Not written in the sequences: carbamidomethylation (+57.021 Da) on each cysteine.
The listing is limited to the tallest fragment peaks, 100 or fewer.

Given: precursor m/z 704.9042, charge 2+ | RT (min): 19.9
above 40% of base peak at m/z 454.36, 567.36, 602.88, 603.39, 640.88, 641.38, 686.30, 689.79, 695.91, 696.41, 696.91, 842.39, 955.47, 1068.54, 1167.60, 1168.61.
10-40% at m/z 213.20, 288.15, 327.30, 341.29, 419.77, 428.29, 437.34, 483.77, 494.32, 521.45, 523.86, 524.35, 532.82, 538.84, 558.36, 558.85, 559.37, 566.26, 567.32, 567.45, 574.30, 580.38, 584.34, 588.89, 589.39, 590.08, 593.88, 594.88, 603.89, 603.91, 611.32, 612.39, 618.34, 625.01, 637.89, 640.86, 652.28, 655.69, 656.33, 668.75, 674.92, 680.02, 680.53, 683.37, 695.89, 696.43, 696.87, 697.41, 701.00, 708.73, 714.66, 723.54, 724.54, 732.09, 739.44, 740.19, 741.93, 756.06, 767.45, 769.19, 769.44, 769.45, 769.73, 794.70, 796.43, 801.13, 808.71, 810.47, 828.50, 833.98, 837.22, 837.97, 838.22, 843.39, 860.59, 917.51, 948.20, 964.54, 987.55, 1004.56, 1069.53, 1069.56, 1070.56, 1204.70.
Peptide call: KLVLIRHGESAW
How sure: very high
Formula: C65H105N19O16; Monoisotopic mass: 1407.7987 Da; Explained intensity: 34%; Cleavages seen: 9 of 11; Protein: Phosphoglycerate mutase 1 (PGAM1, P18669); Residues: 5-16; Precursor neutral mass: 1407.794 Da; Order taken from the database: E9-A11
Marked peaks:
341.29,b3
437.34,b4-NH3
454.36,b4
567.36,b5
584.34,y10^2+
602.88,b11^2+
640.88,y11^2+
686.30,y6
695.91,prec-H2O^2+
723.54,b6
842.39,y7
843.39,y7 iso1
860.59,b7
917.51,b8
955.47,y8
1068.54,y9
1069.53,y9 iso1
1167.60,y10
1168.61,y10 iso1
1204.70,b11

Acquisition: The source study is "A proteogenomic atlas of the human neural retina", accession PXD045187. This one is from Homo sapiens. Recorded for this sample: material: neural retina; clinical group: healthy (no visual impairment). The digest was prepared with chymotrypsin. The experiment used timsTOF Pro 2 as its mass spectrometer. Fragments were measured at unit resolution, so match them within 0.5 m/z.